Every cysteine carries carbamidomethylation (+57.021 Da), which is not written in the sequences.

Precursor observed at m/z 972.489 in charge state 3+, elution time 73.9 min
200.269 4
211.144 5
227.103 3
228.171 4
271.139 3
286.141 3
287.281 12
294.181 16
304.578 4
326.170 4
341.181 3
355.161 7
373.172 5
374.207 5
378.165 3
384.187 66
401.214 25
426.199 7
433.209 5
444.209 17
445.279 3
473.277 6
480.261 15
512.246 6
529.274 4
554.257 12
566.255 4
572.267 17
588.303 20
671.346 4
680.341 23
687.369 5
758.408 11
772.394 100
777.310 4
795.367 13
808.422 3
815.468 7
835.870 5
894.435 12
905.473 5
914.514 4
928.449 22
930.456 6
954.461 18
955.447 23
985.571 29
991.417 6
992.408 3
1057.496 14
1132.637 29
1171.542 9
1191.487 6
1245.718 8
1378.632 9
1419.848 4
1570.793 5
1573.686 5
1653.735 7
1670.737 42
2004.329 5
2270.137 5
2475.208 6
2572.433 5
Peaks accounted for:
ion	m/z
y2 +FK	294.181
y3 +W	480.261
y5 +AE	680.341
y6 +D	795.367
y7 +V	894.435
y8 +Y	1057.496
y9 +N	1171.542
y14	1573.686
y15 +P	1670.737
y15++	835.870
b2 +VK	228.171
b7	815.468
b9 +VA	985.571
b10 +F	1132.637
b11 +L	1245.718
b2-NH3	211.144
internal-DVA	286.141
internal-PIY	374.207
internal-YVD	378.165
internal-DVAF	433.209
internal-PIYV	473.277
internal-PIYVD	588.303
internal-PIYVDV	687.369
Likeliest peptide: VKPIYVDVAFLPGSGNSNYVDAEWFK, 99%
Formula: C138H199N31O39
Calculated monoisotopic mass: 2914.4541 Da
Order taken from the database: V1-K2, P3-D7, V8-A9, G13-S17, A22-E23, F25-K26

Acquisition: Sample origin: Schistosoma mansoni. Sample details: material: esophageal fragment; time: adult, 45 days after mouse infection. Protein digestion was performed with trypsin.